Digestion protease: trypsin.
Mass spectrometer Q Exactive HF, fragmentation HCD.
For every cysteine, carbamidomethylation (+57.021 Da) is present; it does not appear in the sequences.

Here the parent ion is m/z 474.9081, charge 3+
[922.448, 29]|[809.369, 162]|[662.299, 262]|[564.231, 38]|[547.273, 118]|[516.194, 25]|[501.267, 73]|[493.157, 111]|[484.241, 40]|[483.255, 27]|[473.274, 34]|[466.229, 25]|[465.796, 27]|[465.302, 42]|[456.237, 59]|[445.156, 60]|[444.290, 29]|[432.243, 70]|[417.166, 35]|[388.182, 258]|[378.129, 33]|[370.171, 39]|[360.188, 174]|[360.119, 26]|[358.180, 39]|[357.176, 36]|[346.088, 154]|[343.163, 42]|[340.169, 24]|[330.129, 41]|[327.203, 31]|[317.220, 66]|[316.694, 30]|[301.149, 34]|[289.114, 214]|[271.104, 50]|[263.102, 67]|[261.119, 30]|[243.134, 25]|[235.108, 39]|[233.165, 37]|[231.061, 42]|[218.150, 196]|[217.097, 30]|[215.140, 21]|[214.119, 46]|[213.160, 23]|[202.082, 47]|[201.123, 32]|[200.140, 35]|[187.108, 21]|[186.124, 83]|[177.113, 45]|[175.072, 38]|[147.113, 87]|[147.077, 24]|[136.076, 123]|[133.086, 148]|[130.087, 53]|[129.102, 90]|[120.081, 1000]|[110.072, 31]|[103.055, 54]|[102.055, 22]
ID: SSNVLLFDDDVAK
Estimated probability: 99%
Modified residues: none; Elemental formula: C62H99N15O23; Theoretical neutral mass: 1421.7038 Da; Mass error: -1.0 ppm; Backbone bonds with an ion: 11 of 12; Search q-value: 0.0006; Order not fixed by the main ion series: none
Annotated peaks: 147.11 (y1) | 218.15 (y2) | 317.22 (y3) | 432.24 (y4) | 547.27 (y5) | 662.30 (y6) | 809.37 (y7) | 922.45 (y8) | 175.07 (b2) | 289.11 (b3) | 388.18 (b4) | 501.27 (b5) | 129.10 (y1-H2O) | 130.09 (y1-NH3) | 200.14 (y2-H2O) | 201.12 (y2-NH3) | 271.10 (b3-H2O) | 370.17 (b4-H2O) | 483.26 (b5-H2O) | 484.24 (b5-NH3) | 147.08 (a2) | 261.12 (a3) | 360.19 (a4) | 473.27 (a5) | 186.12 (internal-NV-CO) | 202.08 (internal-SN) | 213.16 (internal-VL) | 214.12 (internal-NV) | 231.06 (internal-DD) | 235.11 (internal-FD-CO) | 263.10 (internal-FD) | 301.15 (internal-SNV) | 327.20 (internal-NVL) | 330.13 (internal-DDV) | 346.09 (internal-DDD) | 378.13 (internal-FDD) | 445.16 (internal-DDDV) | 493.16 (internal-FDDD) | 120.08 (Imm-F)